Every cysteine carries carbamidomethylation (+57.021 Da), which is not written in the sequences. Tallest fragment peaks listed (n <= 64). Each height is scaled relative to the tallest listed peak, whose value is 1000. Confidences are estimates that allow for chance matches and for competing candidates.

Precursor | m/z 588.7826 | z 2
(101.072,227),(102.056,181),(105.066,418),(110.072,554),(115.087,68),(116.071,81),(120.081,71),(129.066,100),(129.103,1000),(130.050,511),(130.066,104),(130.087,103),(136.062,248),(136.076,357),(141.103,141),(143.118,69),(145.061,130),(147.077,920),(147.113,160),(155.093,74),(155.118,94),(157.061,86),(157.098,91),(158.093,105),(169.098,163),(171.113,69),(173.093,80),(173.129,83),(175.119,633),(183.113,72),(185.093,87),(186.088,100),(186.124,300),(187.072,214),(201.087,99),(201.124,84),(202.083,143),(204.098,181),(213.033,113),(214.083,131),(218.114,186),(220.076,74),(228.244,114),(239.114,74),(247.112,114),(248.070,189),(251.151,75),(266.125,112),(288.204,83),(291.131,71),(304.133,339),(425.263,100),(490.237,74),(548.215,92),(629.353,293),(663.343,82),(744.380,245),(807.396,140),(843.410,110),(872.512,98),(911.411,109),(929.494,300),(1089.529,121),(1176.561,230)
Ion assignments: 175.12 [y1+], 288.20 [y2+], 425.26 [y3+], 629.35 [y5+], 744.38 [y6+], 929.49 [y8+], 1089.53 [y9+], 248.07 [b2+], 548.22 [b5+], 158.09 [y1-NH3+], 220.08 [a2+], 1176.56 [parent+], 110.07 [imm H], 120.08 [imm F]
Candidates, best first:
1. SCGKDGFHIR, 99%
Chemical formula: C49H77N17O15S
Precursor error: +0.1 ppm
Bond coverage: 7 of 9

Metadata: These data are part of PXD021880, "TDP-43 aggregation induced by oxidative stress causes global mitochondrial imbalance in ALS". The sample was prepared from Mus musculus. The proteins underwent trypsin digestion. Spectra from Q Exactive HF. Fragment m/z values are singly charged equivalents where a charge could be assigned, and as recorded otherwise.